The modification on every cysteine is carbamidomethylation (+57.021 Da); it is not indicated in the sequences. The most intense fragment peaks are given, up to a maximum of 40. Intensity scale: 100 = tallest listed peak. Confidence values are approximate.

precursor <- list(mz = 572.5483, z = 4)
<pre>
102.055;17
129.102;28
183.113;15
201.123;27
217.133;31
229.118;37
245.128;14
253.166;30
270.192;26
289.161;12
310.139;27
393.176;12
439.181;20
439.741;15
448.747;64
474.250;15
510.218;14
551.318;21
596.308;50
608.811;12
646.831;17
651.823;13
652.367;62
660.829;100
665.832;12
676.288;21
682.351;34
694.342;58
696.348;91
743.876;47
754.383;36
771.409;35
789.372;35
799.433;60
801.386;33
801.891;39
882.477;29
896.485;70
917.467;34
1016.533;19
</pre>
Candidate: LRPGSGGEKPPDEAPFTYQLK
How sure: fairly high
Other possibilities: none found
Elemental formula: C103H159N27O32
Calculated monoisotopic mass: 2286.1644 Da
Share of listed intensity explained: 67%
Cleavages seen: 9 of 20
From protein: Titin (TTN, Q8WZ42)
Species: Homo sapiens
Precursor neutral mass: 2286.164 Da
Order taken from the database: L1-R2, P3-E8, P10-D12, Y18-K21
Peak assignments: imm(E) 102.055; y1-H2O 129.102; internal PF-CO 217.133; internal PF 245.128; b2-NH3 253.166; b2 270.192; internal PPD 310.139; internal TYQ 393.176; internal PPDE 439.181; y7-H2O++ 439.741; y7++ 448.747; internal PPDEA 510.218; y4 551.318; b12++ 596.308; b13-H2O++ 651.823; y5 652.367; b13++ 660.829; y12-H2O++ 694.342; b14++ 696.348; b8 754.383; y6 799.433; b9 882.477; y7 896.485
Looks chimeric with: LDVGNAEVKLEEENR, 3+, precursor 572.29. Ions: b2 229.118; y2 289.161; y5 676.288; y6 789.372; y7 917.467; y8 1016.533

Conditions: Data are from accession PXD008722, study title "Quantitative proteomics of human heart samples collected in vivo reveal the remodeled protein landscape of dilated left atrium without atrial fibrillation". The sample was prepared from Homo sapiens. For digestion, trypsin was used. Note that the data were acquired on Q Exactive with HCD fragmentation.